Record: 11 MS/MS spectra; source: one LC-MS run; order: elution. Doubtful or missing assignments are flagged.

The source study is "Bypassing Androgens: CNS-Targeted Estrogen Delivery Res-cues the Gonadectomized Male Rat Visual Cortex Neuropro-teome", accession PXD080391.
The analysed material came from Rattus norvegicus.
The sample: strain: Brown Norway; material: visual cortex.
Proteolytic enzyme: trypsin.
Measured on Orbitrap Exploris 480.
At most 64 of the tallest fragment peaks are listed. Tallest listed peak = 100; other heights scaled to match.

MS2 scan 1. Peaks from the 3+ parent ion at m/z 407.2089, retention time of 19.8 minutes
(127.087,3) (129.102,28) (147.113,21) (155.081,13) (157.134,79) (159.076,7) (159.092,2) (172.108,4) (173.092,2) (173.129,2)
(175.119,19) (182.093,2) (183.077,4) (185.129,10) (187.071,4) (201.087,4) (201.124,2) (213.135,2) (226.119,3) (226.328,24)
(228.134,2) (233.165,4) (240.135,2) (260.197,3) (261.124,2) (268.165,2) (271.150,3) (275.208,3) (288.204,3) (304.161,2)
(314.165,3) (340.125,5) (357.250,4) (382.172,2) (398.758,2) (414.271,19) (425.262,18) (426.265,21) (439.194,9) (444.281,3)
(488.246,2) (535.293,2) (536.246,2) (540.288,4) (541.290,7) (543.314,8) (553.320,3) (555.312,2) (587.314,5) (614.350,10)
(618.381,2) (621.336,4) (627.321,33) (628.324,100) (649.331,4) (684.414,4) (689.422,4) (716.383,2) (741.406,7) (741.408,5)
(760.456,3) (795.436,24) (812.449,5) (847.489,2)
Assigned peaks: 147.113 -> y1 +K; 275.208 -> y2 +K; 618.381 -> y5 +TIE; 689.422 -> y6 +A; 760.456 -> y7 +A; 847.489 -> y8 +S; 187.071 -> b2 +AD; 129.102 -> y1-H2O; 159.076 -> a2
Plausible peptides:
1. ADDASAATIEKK - strong
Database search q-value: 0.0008
Likely also present: QAAEGPLK/2 at m/z 407.23, with 260.197 -> y2; 357.250 -> y3; 414.271 -> y4; 543.314 -> y5; 614.350 -> y6

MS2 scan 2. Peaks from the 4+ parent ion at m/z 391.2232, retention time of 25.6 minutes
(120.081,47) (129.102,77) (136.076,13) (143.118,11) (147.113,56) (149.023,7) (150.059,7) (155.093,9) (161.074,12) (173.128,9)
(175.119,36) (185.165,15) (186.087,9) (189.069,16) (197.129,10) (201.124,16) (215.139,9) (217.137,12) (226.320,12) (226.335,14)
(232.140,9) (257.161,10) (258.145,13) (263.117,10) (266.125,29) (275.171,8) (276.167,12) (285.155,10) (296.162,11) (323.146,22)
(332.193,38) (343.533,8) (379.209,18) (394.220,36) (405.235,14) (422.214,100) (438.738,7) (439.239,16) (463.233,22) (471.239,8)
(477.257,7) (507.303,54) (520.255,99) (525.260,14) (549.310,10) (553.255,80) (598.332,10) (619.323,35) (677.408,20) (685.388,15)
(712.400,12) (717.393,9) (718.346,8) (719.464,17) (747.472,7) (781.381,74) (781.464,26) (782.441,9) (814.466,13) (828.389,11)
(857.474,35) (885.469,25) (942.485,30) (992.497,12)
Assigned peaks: 147.113 -> y1 +K; 507.303 -> y4 +FGR; 677.408 -> y6 +GL; 814.466 -> y7 +H; 598.332 -> y11++; 885.469 -> b8; 942.485 -> b9 +G; 129.102 -> y1-H2O; 463.233 -> b9-NH3++; 857.474 -> a8; 120.081 -> Imm-F
Plausible peptides:
1. HKTGPNLHGLFGRK - strong
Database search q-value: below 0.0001

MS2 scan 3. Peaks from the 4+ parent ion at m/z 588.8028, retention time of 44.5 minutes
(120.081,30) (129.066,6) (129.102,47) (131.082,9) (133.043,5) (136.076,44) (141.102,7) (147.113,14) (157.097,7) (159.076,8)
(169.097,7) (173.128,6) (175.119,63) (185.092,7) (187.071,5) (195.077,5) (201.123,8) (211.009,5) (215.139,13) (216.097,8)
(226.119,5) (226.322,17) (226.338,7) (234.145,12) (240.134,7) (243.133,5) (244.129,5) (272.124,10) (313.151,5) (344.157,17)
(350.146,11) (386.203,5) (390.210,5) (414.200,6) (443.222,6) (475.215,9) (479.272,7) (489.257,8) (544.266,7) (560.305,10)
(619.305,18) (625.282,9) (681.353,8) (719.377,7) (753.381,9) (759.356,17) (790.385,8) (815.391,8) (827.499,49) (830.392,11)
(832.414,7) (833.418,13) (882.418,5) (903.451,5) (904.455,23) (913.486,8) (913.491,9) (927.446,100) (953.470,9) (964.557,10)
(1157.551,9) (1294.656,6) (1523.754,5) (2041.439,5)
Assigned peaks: 175.119 -> y1 +R; 443.222 -> y3 +HM; 544.266 -> y4 +T; 759.356 -> y6 +SQ; 830.392 -> y7 +A; 927.446 -> y8 +P; 479.272 -> b4; 913.491 -> b8; 619.305 -> y11-H2O++; 226.119 -> b2-NH3; 1294.656 -> b12-H2O; 272.124 -> SPS internal; 313.151 -> PSQ internal; 120.081 -> Imm-F
Plausible peptides:
1. NKVHLSFSPSQSLPASQTHMR - strong
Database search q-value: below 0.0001

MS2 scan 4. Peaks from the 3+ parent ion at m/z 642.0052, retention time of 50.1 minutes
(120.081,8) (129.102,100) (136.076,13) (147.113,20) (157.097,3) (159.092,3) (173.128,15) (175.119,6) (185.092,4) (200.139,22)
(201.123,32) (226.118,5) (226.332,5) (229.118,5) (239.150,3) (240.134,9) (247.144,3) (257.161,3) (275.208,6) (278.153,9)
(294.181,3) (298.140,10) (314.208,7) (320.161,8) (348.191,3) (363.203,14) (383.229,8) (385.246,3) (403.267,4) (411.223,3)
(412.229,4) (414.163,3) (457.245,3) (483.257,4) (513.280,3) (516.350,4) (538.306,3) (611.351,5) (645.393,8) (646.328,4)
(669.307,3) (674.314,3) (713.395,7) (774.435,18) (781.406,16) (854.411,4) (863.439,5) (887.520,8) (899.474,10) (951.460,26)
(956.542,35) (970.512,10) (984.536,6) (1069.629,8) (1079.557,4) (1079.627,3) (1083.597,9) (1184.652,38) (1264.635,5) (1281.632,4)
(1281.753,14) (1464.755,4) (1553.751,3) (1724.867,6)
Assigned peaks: 147.113 -> y1 +K; 278.153 -> y2 +M; 538.306 -> y4 +FL; 854.411 -> y8; 951.460 -> y9 +P; 1079.557 -> y10 +K; 1264.635 -> y12 +GQ; 1464.755 -> y14 +SL; 781.406 -> y15++ +P; 1724.867 -> y16 +Y; 200.139 -> b2 +AK; 363.203 -> b3 +Y; 1184.652 -> b12; 129.102 -> y1-H2O; 414.163 -> PGGSD internal; 483.257 -> PSLGQ internal; 611.351 -> PSLGQK internal; 120.081 -> Imm-F; 136.076 -> Imm-Y
Plausible peptides:
1. AKYPSLGQKPGGSDFLMK - very strong
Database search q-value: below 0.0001

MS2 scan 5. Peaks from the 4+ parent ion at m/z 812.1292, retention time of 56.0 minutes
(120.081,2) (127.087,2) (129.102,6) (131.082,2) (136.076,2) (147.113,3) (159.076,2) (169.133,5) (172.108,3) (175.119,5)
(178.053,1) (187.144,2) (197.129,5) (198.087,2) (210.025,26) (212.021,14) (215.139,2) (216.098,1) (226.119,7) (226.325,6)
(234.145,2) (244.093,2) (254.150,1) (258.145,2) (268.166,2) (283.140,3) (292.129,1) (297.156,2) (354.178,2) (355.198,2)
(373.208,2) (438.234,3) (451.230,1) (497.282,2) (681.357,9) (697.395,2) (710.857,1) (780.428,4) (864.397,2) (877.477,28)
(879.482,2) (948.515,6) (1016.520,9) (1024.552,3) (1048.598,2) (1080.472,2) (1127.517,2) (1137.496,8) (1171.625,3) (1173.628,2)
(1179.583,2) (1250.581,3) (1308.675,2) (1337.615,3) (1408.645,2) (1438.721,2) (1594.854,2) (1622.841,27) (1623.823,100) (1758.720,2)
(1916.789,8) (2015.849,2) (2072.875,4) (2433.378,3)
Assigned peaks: 147.113 -> y1 +K; 438.234 -> y3 +YQ; 681.357 -> y6 +GSV; 780.428 -> y7 +V; 877.477 -> y8 +P; 948.515 -> y9 +A; 1173.628 -> y11 +PQ; 159.076 -> b2 +AS; 216.098 -> b3 +G; 1916.789 -> b17; 2015.849 -> b18 +V; 2072.875 -> b19 +G; 129.102 -> y1-H2O; 258.145 -> y2-NH3; 198.087 -> b3-H2O; 131.082 -> a2; 254.150 -> VGP internal; 268.166 -> APV internal; 283.140 -> GPQ internal; 297.156 -> PQA internal; 354.178 -> GPQA internal; 120.081 -> Imm-F; 136.076 -> Imm-Y
Plausible peptides:
1. ASGANYSFHKESSC(+57.02)FQDVGPQAPVGSVYQK - strong
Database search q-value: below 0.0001

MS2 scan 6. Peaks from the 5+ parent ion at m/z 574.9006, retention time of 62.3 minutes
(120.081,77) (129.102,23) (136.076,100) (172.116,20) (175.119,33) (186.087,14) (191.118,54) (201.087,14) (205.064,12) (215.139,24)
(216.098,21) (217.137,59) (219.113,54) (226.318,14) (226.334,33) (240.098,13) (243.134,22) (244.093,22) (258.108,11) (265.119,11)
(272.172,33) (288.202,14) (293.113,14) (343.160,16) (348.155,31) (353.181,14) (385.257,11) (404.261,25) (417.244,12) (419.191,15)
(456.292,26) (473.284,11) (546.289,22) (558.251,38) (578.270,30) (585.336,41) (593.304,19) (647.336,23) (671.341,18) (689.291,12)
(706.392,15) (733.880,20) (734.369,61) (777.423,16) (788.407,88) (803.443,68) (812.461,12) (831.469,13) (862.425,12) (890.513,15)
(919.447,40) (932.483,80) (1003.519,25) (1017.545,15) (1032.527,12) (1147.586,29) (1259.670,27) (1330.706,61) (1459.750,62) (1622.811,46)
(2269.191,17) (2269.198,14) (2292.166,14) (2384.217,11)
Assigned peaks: 175.119 -> y1 +R; 578.270 -> y6; 788.407 -> y8 +PI; 733.880 -> y16++; 2269.198 -> y23; 2384.217 -> y24 +D; 217.137 -> a2
Plausible peptides:
1. MLEIDPQKVNVHGGAVSLGHPIGMSGAR - weak
Likely also present: NEVNTMLGQSTEELR/3 at m/z 574.28, with 244.093 -> b2; 288.202 -> y2; 343.160 -> b3; 417.244 -> y3; 546.289 -> y4; 558.251 -> b5; 647.336 -> y5; 689.291 -> b6; 734.369 -> y6; 862.425 -> y7; 919.447 -> y8; 1032.527 -> y9

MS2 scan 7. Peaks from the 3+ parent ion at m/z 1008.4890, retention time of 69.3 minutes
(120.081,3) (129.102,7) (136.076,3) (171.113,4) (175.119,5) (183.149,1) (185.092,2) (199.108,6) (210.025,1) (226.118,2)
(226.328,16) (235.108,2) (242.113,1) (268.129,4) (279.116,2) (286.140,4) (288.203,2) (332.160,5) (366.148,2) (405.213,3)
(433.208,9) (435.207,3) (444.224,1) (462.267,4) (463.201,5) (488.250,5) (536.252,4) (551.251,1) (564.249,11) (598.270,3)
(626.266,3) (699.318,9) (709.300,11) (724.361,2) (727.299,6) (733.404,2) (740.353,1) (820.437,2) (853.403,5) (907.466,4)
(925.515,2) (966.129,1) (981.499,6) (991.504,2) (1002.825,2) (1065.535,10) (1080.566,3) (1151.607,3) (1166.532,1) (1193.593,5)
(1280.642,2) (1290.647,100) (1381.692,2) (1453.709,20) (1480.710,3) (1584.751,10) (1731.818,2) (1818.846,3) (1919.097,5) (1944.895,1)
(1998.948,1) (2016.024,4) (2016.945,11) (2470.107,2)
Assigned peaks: 175.119 -> y1 +R; 462.267 -> y4 +SIS; 724.361 -> y6 +FD; 853.403 -> y7 +E; 981.499 -> y8 +K; 1080.566 -> y9 +V; 1151.607 -> y10 +A; 1280.642 -> y11 +E; 1381.692 -> y12 +T; 1166.532 -> y20++; 740.353 -> b13++; 120.081 -> Imm-F; 136.076 -> Imm-Y
Plausible peptides:
1. KLLEAHEEQNSEAYTEAVKEFDSISR - strong
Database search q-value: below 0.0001
Likely also present: TPSFMYPQGTSSSQMVLR/2 at m/z 1008.98, with 199.108 -> b2; 286.140 -> b3; 288.203 -> y2; 433.208 -> b4; 564.249 -> b5; 733.404 -> y6; 820.437 -> y7; 907.466 -> y8; 1065.535 -> y10; 1193.593 -> y11; 1290.647 -> y12; 1453.709 -> y13; 1584.751 -> y14; 1731.818 -> y15; 1818.846 -> y16

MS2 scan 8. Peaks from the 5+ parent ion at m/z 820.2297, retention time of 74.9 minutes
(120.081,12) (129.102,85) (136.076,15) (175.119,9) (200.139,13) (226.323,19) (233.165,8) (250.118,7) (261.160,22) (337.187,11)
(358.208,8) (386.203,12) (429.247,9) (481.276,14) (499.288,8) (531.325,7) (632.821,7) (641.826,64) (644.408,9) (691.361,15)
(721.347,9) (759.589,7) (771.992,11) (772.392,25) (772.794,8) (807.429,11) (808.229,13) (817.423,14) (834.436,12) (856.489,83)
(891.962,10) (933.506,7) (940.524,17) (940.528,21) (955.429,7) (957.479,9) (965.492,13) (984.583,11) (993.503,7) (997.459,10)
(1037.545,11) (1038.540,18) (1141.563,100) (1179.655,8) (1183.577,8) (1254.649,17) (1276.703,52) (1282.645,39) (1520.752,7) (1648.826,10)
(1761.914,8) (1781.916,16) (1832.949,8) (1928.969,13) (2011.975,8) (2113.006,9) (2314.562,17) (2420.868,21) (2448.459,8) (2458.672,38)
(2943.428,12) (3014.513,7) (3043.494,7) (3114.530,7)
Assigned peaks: 175.119 -> y1 +R; 531.325 -> y5; 644.408 -> y6 +L; 856.489 -> y8 +PD; 984.583 -> y9 +K; 1781.916 -> y16; 771.992 -> y33^5; 1648.826 -> b13; 1761.914 -> b14 +L; 1832.949 -> b15 +A; 2943.428 -> b24; 807.429 -> precursor-CH4SO^5
Plausible peptides:
1. KIHEEEVRELQEQLAQQQVHVEM(+15.99)DVAKPDLTAALR - strong
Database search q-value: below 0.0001

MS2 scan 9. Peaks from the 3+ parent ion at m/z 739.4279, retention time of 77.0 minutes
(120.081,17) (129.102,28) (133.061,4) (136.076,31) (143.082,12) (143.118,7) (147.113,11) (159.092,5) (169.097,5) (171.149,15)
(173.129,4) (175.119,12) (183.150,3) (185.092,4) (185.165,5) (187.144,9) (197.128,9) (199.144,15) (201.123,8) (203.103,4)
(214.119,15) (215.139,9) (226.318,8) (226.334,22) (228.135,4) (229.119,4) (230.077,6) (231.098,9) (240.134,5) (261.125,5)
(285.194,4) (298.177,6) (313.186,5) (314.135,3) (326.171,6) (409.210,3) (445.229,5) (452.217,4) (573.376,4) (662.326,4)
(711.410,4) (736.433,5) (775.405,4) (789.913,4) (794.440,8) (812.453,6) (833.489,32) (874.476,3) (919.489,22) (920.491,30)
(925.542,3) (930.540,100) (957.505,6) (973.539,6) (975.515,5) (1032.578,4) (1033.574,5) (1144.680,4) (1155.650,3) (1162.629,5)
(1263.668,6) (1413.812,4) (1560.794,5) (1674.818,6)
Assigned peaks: 175.119 -> y1 +R; 573.376 -> y5; 736.433 -> y6 +Y; 833.489 -> y7 +P; 930.540 -> y8 +P; 1144.680 -> y10 +TL; 199.144 -> b2 +VV; 973.539 -> b9; 1155.650 -> b11-H2O; 171.149 -> a2; 313.186 -> PSK internal; 136.076 -> Imm-Y
Plausible peptides:
1. VVYPSKADLVTLPPYVTVVR - strong
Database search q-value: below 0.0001

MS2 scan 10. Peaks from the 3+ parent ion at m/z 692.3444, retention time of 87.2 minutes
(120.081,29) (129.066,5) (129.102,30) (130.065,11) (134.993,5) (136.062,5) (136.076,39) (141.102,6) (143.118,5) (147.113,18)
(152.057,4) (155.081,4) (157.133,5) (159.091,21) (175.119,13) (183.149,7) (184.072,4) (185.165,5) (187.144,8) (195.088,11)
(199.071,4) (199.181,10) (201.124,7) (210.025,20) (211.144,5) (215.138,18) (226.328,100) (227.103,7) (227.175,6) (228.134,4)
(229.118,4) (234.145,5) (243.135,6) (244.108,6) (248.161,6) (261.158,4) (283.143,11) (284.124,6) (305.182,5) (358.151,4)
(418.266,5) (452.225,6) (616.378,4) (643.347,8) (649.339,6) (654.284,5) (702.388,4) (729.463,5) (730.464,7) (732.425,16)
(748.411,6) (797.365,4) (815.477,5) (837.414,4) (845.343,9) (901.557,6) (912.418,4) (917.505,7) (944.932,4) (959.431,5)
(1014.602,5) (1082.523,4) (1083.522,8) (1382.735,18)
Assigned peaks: 147.113 -> y1 +K; 248.161 -> y2 +T; 305.182 -> y3 +G; 418.266 -> y4 +L; 732.425 -> y8; 917.505 -> y10 +GQ; 243.135 -> b2 +EI; 129.102 -> y1-H2O; 201.124 -> y4-NH3++; 215.138 -> a2; 159.091 -> Imm-W
Plausible peptides:
1. EIGWGDVGGWTGQGGSILGTK - strong
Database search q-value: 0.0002
Likely also present: GHYTEGAELVDAVLDVVRK/3 at m/z 691.03, with 195.088 -> b2; 358.151 -> b3; 616.378 -> y5; 729.463 -> y6; 845.343 -> b8

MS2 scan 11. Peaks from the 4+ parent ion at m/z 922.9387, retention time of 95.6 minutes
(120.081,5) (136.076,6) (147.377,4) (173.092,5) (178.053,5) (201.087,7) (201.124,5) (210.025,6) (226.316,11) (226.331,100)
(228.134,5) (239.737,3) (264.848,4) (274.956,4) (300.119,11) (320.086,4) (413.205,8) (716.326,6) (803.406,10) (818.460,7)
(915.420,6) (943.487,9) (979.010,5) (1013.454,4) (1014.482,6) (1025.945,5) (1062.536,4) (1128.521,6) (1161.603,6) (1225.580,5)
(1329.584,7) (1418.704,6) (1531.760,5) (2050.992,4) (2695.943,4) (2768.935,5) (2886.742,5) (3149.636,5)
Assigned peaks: 716.326 -> y6; 915.420 -> y8 +AQ; 1014.482 -> y9 +V; 1329.584 -> y12 +GEE; 201.087 -> b2 +EA; 173.092 -> a2; 120.081 -> Imm-F; 136.076 -> Imm-Y
Plausible peptides:
1. EAINQGMDEELERDEKVFLLGEEVAQYDGAYK - weak